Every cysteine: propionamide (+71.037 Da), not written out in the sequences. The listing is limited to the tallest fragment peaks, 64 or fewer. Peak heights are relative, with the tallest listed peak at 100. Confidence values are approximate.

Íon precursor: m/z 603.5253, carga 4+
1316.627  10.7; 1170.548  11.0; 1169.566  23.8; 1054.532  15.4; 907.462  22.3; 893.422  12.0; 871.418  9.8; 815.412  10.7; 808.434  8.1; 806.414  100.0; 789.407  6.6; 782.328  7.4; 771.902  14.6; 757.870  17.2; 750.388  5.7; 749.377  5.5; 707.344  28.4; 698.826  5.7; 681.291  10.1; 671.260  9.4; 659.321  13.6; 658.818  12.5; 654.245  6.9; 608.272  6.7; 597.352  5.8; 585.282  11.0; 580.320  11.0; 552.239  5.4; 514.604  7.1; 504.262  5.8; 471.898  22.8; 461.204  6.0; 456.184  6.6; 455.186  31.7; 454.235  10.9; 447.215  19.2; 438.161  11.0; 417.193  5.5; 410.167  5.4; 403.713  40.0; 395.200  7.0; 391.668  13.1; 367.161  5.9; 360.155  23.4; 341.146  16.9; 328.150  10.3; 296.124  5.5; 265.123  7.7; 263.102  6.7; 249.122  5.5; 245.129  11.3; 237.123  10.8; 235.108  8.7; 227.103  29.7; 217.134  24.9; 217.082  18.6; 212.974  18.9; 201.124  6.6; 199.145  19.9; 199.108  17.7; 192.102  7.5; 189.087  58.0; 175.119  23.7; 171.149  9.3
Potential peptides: {"DTPENNPETPFDFTPENYKR": 0.99}
Modified residues: none; Error: +0.3 ppm; Share of listed intensity explained: 72%; Bond coverage: 12 of 19; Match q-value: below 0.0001; Taxon: Bos taurus
Identified fragments: y1 (175.119), a2 (189.087), int TP (199.108), b2 (217.082), int PF-CO (217.134), int PE (227.103), int FD-CO (235.108), y5^3+ (237.123), int PF (245.129), int FT (249.122), int FD (263.102), b3-H2O (296.124), int TPE (328.150), int PEN (341.146), int PFD (360.155), y6-NH3^2+ (395.200), y6^2+ (403.713), y7^2+ (454.235), int PENN (455.186), int TPFD (461.204), y11^3+ (471.898), int PENNP (552.239), y4 (580.320), y9^2+ (585.282), int PFDFT (608.272), y10^2+ (658.818), y10^2+ isotope (659.321), b6 (671.260), y11-NH3^2+ (698.826), y11^2+ (707.344), y12^2+ (757.870), y6 (806.414), y7 (907.462), y8 (1054.532), y9 (1169.566), y10 (1316.627)

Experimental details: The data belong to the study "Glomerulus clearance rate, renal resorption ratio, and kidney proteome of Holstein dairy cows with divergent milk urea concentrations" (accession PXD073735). Sample: Bos taurus. The sample: strain: German Holstein; material: kidney cortex and medulla; medium: total mixed ration, 15% crude protein. Digestion: trypsin. Analysis was carried out on Q Exactive HF.